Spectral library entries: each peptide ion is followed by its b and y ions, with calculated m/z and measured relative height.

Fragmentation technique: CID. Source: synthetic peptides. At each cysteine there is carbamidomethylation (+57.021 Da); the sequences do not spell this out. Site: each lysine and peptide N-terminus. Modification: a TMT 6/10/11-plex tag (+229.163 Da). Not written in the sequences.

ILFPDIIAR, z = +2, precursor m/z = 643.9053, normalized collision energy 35
• [342.7056,40] y6(2+)
• [343.2543,250] b1
• [359.2401,10] y3
• [456.3383,250] b2
• [472.3242,1000] y4
• [587.3511,20] y5
• [603.4067,280] b3
• [684.4039,190] y6
• [815.4865,850] b5
• [831.4723,210] y7
• [928.5705,150] b6
• [944.5564,360] y8
• [1041.6545,70] b7
• [1112.6917,80] b8

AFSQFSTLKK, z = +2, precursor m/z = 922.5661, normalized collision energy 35
• [301.2073,240] b1
• [376.2757,640] y1
• [448.2757,430] b2
• [517.8524,70] y5(2+)
• [535.3077,260] b3
• [591.3865,70] y6(2+)
• [655.4158,60] y7(2+)
• [663.3663,650] b4
• [698.9318,320] y8(2+)
• [733.5336,1000] y2
• [734.9318,730] b9(2+)
• [772.4661,790] y9(2+)
• [810.4348,490] b5
• [846.6177,210] y3
• [897.4668,290] b6
• [947.6653,310] y4
• [998.5145,280] b7
• [1034.6974,900] y5
• [1111.5985,400] b8
• [1181.7659,780] y6
• [1309.8243,270] y7
• [1396.8564,610] y8
• [1468.8564,830] b9
• [1543.9248,580] y9

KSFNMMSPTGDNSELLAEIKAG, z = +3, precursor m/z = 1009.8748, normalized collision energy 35
• [337.7337,13] b2(2+)
• [411.2679,27] b3(2+)
• [468.2894,227] b4(2+)
• [504.3343,307] y3
• [522.3367,27] y8(2+)
• [533.8096,213] b5(2+)
• [586.8580,53] y9(2+)
• [587.4281,160] b1
• [599.3298,293] b6(2+)
• [617.4184,387] y4
• [630.3741,27] y10(2+)
• [642.8459,560] b7(2+)
• [674.4601,93] b2
• [687.3955,67] y11(2+)
• [691.3723,67] b8(2+)
• [741.8961,213] b9(2+)
• [744.9090,67] y12(2+)
• [746.4610,507] y5
• [770.4068,107] b10(2+)
• [773.4197,160] y13(2+)
• [817.4981,933] y6
• [821.5286,200] b3
• [823.9435,67] y14(2+)
• [827.9203,760] b11(2+)
• [872.4700,293] y15(2+)
• [884.9418,427] b12(2+)
• [915.9860,400] y16(2+)
• [928.4578,253] b13(2+)
• [930.5822,733] y7
• [935.5715,453] b4
• [981.5062,533] y17(2+)
• [992.9791,467] b14(2+)
• [1043.6663,373] y8
• [1047.0265,40] y18(2+)
• [1049.5211,986] b15(2+)
• [1066.6119,173] b5
• [1104.0479,27] y19(2+)
• [1106.0631,1000] b16(2+)
• [1141.5817,546] b17(2+)
• [1172.7089,213] y9
• [1177.5822,40] y20(2+)
• [1197.6525,440] b6
• [1206.1030,627] b18(2+)
• [1221.0981,27] y21(2+)
• [1259.7408,173] y10
• [1262.6450,227] b19(2+)
• [1284.6844,600] b7
• [1373.7838,280] y11
• [1381.7372,13] b8
• [1441.2739,27] b20(2+)
• [1482.7849,67] b9
• [1488.8107,40] y12
• [1539.8064,40] b10
• [1545.8322,93] y13
• [1646.8799,27] y14
• [1654.8334,40] b11
• [1743.9326,133] y15
• [1768.8762,13] b12
• [1830.9646,53] y16
• [1962.0051,13] y17

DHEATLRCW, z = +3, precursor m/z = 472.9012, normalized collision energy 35
• [205.0972,70] y1
• [241.6317,200] b2(2+)
• [306.1530,1000] b3(2+)
• [317.6601,30] y4(2+)
• [341.6715,960] b4(2+)
• [345.1971,210] b1
• [365.1278,70] y2
• [368.1840,120] y5(2+)
• [392.1954,480] b5(2+)
• [403.7025,50] y6(2+)
• [448.7374,140] b6(2+)
• [468.2238,150] y7(2+)
• [482.2561,600] b2
• [521.2289,240] y3
• [526.7880,90] b7(2+)
• [536.7533,160] y8(2+)
• [606.8033,250] b8(2+)
• [611.2986,100] b3
• [634.3130,240] y4
• [682.3358,90] b4
• [735.3607,530] y5
• [783.3834,10] b5
• [806.3978,300] y6
• [935.4404,50] y7

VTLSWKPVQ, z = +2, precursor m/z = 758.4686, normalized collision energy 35
• [329.2386,140] b1
• [343.1976,30] y3
• [430.2863,140] b2
• [443.7710,10] y5(2+)
• [487.2870,40] y6(2+)
• [543.3704,200] b3
• [587.3734,30] b6(2+)
• [594.3529,10] y8(2+)
• [630.4024,370] b4
• [685.4340,20] b8(2+)
• [700.4555,1000] y4
• [816.4817,240] b5
• [886.5348,250] y5
• [973.5668,300] y6
• [1086.6509,110] y7
• [1173.7396,20] b6
• [1187.6986,270] y8